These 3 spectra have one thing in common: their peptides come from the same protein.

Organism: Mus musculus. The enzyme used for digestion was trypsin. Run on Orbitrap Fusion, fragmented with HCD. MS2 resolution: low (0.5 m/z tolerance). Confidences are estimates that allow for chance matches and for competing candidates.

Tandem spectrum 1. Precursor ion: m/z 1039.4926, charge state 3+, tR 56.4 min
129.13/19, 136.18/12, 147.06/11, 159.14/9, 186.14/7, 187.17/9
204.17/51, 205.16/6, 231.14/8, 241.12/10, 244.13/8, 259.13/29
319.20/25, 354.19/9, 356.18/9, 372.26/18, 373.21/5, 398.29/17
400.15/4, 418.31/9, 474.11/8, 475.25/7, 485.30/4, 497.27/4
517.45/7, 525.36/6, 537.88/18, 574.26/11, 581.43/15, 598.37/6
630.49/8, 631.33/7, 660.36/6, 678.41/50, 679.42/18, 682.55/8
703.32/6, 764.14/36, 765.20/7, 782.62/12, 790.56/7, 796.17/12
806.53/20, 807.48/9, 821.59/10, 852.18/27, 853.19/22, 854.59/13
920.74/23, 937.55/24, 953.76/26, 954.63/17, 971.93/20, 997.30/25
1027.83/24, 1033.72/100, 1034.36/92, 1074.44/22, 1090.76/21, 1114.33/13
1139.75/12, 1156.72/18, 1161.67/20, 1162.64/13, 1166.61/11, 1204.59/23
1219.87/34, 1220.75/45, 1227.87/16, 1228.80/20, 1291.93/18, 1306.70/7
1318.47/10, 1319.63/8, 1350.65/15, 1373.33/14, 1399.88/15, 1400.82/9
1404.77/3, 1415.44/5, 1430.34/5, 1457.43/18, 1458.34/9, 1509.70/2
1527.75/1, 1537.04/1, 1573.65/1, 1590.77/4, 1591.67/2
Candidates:
1) EELYQNLTREQADYCVSHMKPYVDGK - good
Fragment assignments:
147.06 y1
204.17 y2
319.20 y3
418.31 y4
581.43 y5
678.41 y6
806.53 y7
937.55 y8
1074.44 y9
537.88 y9++
1161.67 y10
682.55 y12++
764.14 y13++
821.59 y14++
1114.33 y19++
1227.87 y21++
1291.93 y22++
1373.33 y23++
953.76 y24+++
259.13 b2
372.26 b3
574.26 b9++
1404.77 b11
1590.77 b13
796.17 b13++
1090.76 b18++
1219.87 b20++
1399.88 b23++
1457.43 b24++
971.93 b24+++
129.13 y1-H2O
186.14 y2-H2O
187.17 y2-NH3
660.36 y6-H2O
241.12 b2-H2O
354.19 b3-H2O
231.14 a2
1033.72 precursor-H2O+++
136.18 Imm-Y
373.21 b3 isotope
679.42 y6 isotope
807.48 y7 isotope
1162.64 y10 isotope
1591.67 b13 isotope

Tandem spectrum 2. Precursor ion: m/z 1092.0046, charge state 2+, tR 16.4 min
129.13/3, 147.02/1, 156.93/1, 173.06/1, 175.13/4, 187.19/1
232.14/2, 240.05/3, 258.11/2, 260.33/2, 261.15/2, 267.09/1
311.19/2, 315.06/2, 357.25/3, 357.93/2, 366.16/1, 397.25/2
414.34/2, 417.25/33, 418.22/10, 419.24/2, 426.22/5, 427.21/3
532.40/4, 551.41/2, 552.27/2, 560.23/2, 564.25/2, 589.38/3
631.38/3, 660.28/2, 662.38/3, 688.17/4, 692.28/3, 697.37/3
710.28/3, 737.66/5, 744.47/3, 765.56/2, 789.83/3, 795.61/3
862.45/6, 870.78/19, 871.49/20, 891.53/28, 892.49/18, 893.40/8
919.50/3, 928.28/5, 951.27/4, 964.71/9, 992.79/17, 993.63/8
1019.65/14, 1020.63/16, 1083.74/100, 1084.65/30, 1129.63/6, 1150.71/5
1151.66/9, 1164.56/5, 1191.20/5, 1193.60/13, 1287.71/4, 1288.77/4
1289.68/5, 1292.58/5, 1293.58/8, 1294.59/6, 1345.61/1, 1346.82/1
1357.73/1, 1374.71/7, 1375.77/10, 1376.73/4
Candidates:
1) EQADYCVSHMKPYVDGKGR - firm
Fragment assignments:
175.13 y1
232.14 y2
417.25 y4
532.40 y5
631.38 y6
891.53 y8
1019.65 y9
1150.71 y10
1287.71 y11
1374.71 y12
688.17 y12++
737.66 y13++
870.78 y15++
258.11 b2
710.28 b6
1164.56 b10
1292.58 b11
240.05 b2-H2O
426.22 b4-H2O
589.38 b5-H2O
692.28 b6-H2O
418.22 y4 isotope
892.49 y8 isotope

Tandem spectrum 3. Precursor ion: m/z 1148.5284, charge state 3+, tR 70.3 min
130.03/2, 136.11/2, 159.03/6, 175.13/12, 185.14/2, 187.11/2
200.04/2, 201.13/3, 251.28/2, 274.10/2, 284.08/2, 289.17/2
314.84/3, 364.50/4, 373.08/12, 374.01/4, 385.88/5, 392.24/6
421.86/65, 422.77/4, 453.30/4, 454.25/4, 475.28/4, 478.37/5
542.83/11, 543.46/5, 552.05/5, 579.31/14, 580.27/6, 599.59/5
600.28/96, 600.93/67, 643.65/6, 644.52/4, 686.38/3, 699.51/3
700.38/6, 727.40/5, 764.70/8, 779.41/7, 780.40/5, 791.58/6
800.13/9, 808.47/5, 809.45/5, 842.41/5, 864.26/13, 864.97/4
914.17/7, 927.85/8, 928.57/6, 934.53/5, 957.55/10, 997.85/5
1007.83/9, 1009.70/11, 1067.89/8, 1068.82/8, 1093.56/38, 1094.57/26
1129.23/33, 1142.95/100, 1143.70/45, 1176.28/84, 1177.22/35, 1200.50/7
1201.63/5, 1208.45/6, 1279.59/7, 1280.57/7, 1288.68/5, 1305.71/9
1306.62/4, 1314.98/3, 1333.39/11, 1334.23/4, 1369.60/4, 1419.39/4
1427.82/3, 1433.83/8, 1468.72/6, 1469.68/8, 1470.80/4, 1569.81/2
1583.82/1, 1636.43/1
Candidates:
1) ASQRRQDLEDSLQAQQYFADANEAESWMR - firm
Fragment assignments:
175.13 y1
579.31 y4
779.41 y6
1093.56 y9
1208.45 y10
1279.59 y11
727.40 b6
842.41 b7
421.86 b7++
478.37 b8++
542.83 b9++
600.28 b10++
700.38 b12++
800.13 b14++
864.26 b15++
1009.70 b17++
1176.28 b20++
1333.39 b23++
289.17 y2-NH3
475.28 y3-NH3
1142.95 precursor-H2O+++
136.11 Imm-Y
580.27 y4 isotope
1094.57 y9 isotope
1280.57 y11 isotope

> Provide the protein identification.
Spectrin alpha chain, non-erythrocytic 1 (Sptan1, P16546).